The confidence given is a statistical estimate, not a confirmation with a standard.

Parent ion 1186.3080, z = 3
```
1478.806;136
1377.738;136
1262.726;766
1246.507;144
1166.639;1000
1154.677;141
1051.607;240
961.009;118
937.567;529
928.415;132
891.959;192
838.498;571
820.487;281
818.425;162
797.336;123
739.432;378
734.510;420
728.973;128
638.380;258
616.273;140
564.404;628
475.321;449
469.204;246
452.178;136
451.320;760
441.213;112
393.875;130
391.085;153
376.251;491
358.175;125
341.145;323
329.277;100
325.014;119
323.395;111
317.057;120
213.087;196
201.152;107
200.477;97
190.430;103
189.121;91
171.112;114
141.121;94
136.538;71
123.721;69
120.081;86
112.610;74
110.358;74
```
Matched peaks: y1 = 451.320; y2 = 564.404; y4 = 734.510; y9 = 1262.726; y11 = 1478.806; b1 = 376.251; b2 = 475.321; b3 = 638.380; b4 = 739.432; b5 = 838.498; b6 = 937.567; b7 = 1051.607; b8 = 1166.639; b5-H2O = 820.487; internal GI = 171.112; internal DP = 213.087; internal PDQ = 341.145; internal PDQQ = 469.204; internal PDQQF = 616.273; imm(F) = 120.081
Suggested sequence: [TMTpro]-AVYTVVNDPDQQFVVVTDPTTNDGILK[TMTpro], 0.99
Formula: C147[13C]14H256N34[15N]4O51 | Backbone bonds with an ion: 13 of 26 | Taxon: Mus musculus | Measured neutral mass: 3555.902 Da | Order not fixed by the main ion series: P9-V16, T17-D18, P19-D23, G24-I25

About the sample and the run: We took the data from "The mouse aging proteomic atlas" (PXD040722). This one is from Mus musculus. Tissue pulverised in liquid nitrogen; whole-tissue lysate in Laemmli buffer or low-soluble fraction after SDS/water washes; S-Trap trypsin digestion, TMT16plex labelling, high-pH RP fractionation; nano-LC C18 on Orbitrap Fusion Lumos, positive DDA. Conditions of this sample: strain: C57BL/6J; genotype: wild type; mixed in run: ages 6, 15, 24 and 30 months. The digest was prepared with trypsin. Measurements were performed with Orbitrap Fusion Lumos as the instrument.